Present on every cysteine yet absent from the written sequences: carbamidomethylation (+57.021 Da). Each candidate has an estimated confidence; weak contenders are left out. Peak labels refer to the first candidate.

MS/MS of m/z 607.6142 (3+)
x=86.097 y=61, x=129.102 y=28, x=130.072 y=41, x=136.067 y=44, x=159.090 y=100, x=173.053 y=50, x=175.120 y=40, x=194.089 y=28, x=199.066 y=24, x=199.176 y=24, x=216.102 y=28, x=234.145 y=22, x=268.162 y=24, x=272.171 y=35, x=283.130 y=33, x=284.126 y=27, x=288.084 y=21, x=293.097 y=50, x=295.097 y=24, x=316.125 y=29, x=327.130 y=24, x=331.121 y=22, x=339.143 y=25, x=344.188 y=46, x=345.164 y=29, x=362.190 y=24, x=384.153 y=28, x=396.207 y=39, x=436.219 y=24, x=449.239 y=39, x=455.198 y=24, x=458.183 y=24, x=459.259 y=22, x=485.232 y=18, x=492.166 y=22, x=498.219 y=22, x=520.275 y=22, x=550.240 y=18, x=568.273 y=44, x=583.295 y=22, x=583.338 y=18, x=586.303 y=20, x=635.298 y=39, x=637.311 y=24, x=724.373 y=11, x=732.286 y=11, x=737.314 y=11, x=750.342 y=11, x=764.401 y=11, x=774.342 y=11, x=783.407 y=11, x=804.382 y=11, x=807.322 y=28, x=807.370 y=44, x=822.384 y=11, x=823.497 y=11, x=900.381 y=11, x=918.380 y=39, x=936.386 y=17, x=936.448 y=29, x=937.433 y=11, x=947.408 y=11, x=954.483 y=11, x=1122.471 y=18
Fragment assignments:
m/z 86.097: immonium L/I
m/z 129.102: y1-H2O
m/z 159.090: immonium W
m/z 173.053: b2
m/z 234.145: y2
m/z 288.084: internal GDD
m/z 344.188: y3-H2O
m/z 384.153: b4-H2O
m/z 449.239: y4
m/z 455.198: b5-H2O
m/z 520.275: y5
m/z 568.273: b6-H2O
m/z 635.298: y6
m/z 918.380: y9-H2O
m/z 936.386: y9
m/z 1122.471: y10
Peptide candidates:
- GDQTAIIWEGDDASQSK | 90%
Calculated mass: 1819.8224 Da
Error: -0.9 ppm
Backbone bonds with an ion: 7 of 16

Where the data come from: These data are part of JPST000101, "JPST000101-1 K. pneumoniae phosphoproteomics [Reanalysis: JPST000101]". The analysed material came from Klebsiella pneumoniae. The sample: extract: phosphopeptide enrichment. The peptides come from proteins digested with trypsin. Mass spectrometer: TripleTOF 5600.